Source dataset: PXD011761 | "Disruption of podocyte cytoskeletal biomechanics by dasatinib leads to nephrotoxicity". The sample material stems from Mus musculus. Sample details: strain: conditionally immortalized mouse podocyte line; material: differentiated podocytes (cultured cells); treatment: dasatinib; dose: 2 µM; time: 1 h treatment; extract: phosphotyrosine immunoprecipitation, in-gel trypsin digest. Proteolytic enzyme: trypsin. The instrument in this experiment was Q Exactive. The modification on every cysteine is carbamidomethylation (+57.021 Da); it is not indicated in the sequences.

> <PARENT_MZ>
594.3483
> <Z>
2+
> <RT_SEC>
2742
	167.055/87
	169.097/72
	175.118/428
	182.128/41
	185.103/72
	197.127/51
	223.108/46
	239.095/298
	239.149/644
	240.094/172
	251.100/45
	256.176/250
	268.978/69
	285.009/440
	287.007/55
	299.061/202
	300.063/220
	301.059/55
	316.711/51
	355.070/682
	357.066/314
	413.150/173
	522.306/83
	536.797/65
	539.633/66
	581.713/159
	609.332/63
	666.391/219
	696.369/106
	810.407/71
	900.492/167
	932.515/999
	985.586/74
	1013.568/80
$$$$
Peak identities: 169.097 internal PA, 175.118 y1, 239.149 b2-NH3, 256.176 b2, 522.306 y4, 666.391 b6, 900.492 b8, 932.515 y8, 985.586 a9, 1013.568 b9
Rank 1: VRPAIEYALR
Chance of being right: 0.90
Elemental formula: C54H90N16O14
Share of listed intensity explained: 46%
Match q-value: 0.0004
Measured neutral mass: 1186.682 Da
Stretches of unproven order: V1-R2, P3-E6, Y7-A8